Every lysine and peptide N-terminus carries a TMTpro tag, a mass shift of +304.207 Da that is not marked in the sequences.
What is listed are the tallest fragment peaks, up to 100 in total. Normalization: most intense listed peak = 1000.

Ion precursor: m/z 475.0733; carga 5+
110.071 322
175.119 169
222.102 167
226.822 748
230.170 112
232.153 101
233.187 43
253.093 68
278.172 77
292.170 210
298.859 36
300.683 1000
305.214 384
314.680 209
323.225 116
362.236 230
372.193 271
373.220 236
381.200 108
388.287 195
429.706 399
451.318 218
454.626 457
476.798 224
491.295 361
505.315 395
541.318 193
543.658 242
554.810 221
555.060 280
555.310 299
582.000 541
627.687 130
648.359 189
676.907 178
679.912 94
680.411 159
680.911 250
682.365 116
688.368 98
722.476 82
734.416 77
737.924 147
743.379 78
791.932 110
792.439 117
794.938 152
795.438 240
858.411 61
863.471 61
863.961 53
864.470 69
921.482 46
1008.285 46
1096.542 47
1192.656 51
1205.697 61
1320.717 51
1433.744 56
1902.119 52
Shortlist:
1. WHDN(+0.98)KEFKPTR - secure, 99%
PTMs: deamidation on N4 | Error: +1.5 ppm | Matched intensity: 37% | Cleavages seen: 8 of 10 | Observed mass: 2370.330 Da | Residues the ladder does not order: F7-K8, P9-T10
Explained peaks:
H immonium: 110.071
y1: 175.119
intact tag: 305.214
b2++: 314.680
b3++: 372.193
y3: 373.220
b4++: 429.706
y5++: 476.798
b1: 491.295
y7+++: 505.315
y6++: 541.318
y8+++: 543.658
y9+++: 582.000
y10+++: 627.687
b3: 743.379
b4: 858.411

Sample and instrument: Proteolytic enzyme: trypsin. Acquisition was done on Orbitrap Fusion Lumos.